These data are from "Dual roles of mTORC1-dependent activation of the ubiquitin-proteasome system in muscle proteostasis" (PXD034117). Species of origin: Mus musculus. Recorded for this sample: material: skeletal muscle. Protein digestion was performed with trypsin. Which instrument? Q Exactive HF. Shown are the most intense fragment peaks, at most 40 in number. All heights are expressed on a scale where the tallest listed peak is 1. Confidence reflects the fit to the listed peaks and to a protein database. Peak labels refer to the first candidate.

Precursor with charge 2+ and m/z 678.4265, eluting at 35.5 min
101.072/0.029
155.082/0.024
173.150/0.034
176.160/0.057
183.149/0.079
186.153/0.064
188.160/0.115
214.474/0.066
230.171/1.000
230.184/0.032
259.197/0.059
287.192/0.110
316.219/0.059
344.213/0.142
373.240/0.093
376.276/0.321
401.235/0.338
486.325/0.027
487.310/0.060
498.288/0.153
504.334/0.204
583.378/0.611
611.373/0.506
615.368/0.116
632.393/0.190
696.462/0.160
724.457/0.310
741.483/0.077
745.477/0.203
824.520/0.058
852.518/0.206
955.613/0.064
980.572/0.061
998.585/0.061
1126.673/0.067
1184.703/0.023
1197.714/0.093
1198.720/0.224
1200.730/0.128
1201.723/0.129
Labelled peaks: 376.276: y1, 504.334: y2, 632.393: y3, 745.477: y4, 373.240: y4++, 955.613: y6, 287.192: b1, 344.213: b2, 401.235: b3, 498.288: b4, 611.373: b5, 724.457: b6, 852.518: b7, 980.572: b8, 486.325: y2-H2O, 487.310: y2-NH3, 615.368: y3-NH3, 259.197: a1, 316.219: a2, 583.378: a5, 696.462: a6, 824.520: a7, 155.082: int GP, 101.072: Q immonium, 230.171: whole tag
Best candidate: [+229.1629]-GGGPILQQK[+229.1629] [0.99]
Modified residues: a TMT 6/10/11-plex tag on the N-terminus and a TMT 6/10/11-plex tag on K9 | Chemical formula: C55[13C]8H108N14[15N]2O16 | Monoisotopic mass: 1354.8338 Da | Mass error: +3.4 ppm | Bonds covered: 8 of 8 | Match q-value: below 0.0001 | Species: Mus musculus | Measured neutral mass: 1354.838 Da | Order taken from the database: none